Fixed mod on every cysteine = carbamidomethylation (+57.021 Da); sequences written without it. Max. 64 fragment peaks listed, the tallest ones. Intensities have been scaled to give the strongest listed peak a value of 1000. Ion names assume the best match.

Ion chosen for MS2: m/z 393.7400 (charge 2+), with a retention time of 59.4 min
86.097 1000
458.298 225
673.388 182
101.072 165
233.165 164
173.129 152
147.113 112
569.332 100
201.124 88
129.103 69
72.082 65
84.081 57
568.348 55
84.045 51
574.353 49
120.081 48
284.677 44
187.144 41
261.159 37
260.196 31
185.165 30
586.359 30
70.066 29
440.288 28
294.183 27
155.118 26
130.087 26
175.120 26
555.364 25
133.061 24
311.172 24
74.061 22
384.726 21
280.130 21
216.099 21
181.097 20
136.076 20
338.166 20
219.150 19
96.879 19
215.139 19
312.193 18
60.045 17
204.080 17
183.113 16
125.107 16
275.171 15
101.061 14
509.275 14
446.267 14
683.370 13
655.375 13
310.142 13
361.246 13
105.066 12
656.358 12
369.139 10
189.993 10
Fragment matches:
147.113  y1 +K
260.196  y2 +L
361.246  y3 +T
458.298  y4 +P
586.359  y5 +Q
673.388  y6 +S
201.124  b2 +LS
129.103  y1-18
130.087  y1-17
440.288  y4-18
568.348  y5-18
569.332  y5-17
284.677  y5-18^2
655.375  y6-18
656.358  y6-17
183.113  b2-18
311.172  b3-18
509.275  b5-18
173.129  a2
187.144  int(TL-28)
215.139  int(TL)
216.099  int(SQ)
294.183  int(PTL-18)
312.193  int(PTL)
60.045  S immonium
70.066  P immonium
74.061  T immonium
84.045  Q-17 immonium
84.081  K-17 immonium
86.097  L/I immonium
101.072  Q immonium
ID: LSQPTLK [near certain, 99%]
Calculated monoisotopic mass: 785.4647 Da | Precursor mass error: +0.9 ppm | Bonds covered: 6 of 6 | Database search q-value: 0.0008 | From protein: ATP-dependent RNA helicase HAS1 (HAS1, Q03532) | Observed mass: 785.465 Da | Order taken from the database: none

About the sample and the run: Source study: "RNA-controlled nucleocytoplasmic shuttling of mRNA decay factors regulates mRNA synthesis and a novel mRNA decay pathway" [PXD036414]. Taxonomy: Saccharomyces cerevisiae. Sample details: treatment: anti-FLAG pull-down (bait Xrn1-FLAG); extract: SDS-PAGE in-gel tryptic digest. Protease: trypsin. Instrument: Q Exactive (fragmentation by HCD).